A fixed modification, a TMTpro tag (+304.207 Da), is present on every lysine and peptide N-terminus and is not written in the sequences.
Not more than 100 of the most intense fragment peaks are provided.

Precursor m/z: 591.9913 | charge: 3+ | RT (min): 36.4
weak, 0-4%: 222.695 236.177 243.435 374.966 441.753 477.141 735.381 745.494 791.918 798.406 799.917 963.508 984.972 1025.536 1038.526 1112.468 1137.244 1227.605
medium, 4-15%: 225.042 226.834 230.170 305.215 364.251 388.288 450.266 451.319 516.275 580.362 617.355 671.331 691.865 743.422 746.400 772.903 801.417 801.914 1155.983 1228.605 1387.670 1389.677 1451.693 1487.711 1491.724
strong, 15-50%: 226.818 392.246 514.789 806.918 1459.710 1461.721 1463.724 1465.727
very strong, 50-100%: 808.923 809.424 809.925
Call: SPQEERYEK
How sure: very strong
PTMs: only the fixed ones
Calculated mass: 1772.9554 Da
Matched intensity: 20%
Measured neutral mass: 1772.952 Da
Peptide ends: one end was not made by the enzyme
Stretches of unproven order: P2-Q3
Fragment matches: 305.215 tag ion | 364.251 a1 | 392.246 b1 | 441.753 y4-NH3++ | 450.266 y4++ | 451.319 y1 | 514.789 y5++ | 516.275 b6++ | 580.362 y2 | 617.355 b3 | 691.865 y8++ | 743.422 y3 | 746.400 b4

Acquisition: Protease used: trypsin. The instrument used was Orbitrap Fusion Lumos.